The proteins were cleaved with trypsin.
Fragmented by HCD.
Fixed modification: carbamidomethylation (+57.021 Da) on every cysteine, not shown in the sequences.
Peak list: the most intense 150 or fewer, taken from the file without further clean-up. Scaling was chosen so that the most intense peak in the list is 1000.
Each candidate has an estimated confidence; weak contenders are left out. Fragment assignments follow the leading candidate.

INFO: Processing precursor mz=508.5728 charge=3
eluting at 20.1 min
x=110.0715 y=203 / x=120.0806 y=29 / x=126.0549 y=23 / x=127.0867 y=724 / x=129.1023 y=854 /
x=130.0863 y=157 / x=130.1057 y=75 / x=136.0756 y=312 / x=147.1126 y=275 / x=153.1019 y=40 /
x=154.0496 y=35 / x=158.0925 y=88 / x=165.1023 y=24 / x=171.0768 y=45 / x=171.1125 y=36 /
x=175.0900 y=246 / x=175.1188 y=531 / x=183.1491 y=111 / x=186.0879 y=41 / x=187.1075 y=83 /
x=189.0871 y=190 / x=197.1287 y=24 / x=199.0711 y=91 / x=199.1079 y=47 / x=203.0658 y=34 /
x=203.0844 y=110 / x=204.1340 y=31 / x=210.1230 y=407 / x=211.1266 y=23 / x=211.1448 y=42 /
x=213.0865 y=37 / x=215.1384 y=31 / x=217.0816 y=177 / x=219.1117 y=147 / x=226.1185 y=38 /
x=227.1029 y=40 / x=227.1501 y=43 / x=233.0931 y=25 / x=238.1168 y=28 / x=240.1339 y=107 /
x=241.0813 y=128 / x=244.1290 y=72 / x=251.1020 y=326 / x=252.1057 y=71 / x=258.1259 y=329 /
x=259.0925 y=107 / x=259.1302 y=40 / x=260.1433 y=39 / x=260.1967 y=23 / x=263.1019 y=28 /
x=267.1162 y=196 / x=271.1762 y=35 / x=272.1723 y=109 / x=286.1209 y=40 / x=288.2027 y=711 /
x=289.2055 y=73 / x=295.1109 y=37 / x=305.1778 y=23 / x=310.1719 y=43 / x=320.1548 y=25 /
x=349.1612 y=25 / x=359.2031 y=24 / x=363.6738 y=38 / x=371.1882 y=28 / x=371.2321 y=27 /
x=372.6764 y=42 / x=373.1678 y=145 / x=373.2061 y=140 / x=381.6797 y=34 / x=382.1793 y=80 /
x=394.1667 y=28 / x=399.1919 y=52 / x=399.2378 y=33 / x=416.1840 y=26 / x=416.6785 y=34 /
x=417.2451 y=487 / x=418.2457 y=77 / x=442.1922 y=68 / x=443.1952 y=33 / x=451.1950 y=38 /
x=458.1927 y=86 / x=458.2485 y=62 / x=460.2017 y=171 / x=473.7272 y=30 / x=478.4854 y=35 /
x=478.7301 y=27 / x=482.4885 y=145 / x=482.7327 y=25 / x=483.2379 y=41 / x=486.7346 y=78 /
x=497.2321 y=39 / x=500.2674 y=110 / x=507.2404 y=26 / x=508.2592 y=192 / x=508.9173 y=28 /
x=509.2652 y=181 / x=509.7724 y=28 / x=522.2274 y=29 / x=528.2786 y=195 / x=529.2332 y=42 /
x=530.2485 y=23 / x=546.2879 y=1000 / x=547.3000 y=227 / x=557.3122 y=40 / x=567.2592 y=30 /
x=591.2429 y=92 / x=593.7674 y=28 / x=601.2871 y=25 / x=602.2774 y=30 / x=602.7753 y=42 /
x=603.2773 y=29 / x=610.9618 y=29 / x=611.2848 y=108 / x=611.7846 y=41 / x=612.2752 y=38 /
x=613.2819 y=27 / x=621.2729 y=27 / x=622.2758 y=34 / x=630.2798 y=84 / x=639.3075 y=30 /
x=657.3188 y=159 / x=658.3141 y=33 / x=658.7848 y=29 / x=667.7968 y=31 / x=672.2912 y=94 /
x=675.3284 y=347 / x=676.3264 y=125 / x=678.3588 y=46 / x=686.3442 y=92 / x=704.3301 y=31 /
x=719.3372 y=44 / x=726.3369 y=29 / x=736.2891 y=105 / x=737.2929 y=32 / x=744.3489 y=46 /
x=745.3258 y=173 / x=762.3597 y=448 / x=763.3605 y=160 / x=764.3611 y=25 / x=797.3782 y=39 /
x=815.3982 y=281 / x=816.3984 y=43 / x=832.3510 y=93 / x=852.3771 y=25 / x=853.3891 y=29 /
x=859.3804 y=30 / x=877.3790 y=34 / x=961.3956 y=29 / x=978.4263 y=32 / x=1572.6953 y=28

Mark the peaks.
175.1188 is y1; 288.2027 is y2; 417.2451 is y3; 546.2879 is y4; 675.3284 is y5; 877.3790 is y7; 611.2848 is y10^2+; 381.6797 is b6^2+; 978.4263 is b8; 158.0925 is y1-17; 271.1762 is y2-17; 399.2378 is y3-18; 528.2786 is y4-18; 657.3188 is y5-18; 658.3141 is y5-17; 744.3489 is y6-18; 859.3804 is y7-18; 602.2774 is y10-18^2+; 602.7753 is y10-17^2+; 667.7968 is y11-18^2+; 286.1209 is b2-17; 529.2332 is b4-17; 630.2798 is b5-17; 745.3258 is b6-17; 372.6764 is b6-18^2+; 373.1678 is b6-17^2+; 832.3510 is b7-17; 416.1840 is b7-18^2+; 416.6785 is b7-17^2+; 961.3956 is b8-17; 460.2017 is int. KDTD; 289.2055 is y2 isotope; 418.2457 is y3 isotope; 603.2773 is y10-17^2+ isotope; 611.7846 is y10^2+ isotope; 676.3264 is y5 isotope

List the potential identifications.
[+43.0058]-KMKDTDSEEEIR (0.98)

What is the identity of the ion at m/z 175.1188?
Ion: y1. m/z: 175.1188. Corresponds to the last residue (R), charge 1+.

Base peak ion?
Peak at m/z 546.2879, assigned y4: the last 4 residues (EEIR), charge 1+.

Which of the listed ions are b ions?
b6 and b8.

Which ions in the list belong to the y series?
y1, y2, y3, y4, y5, y7 and y10.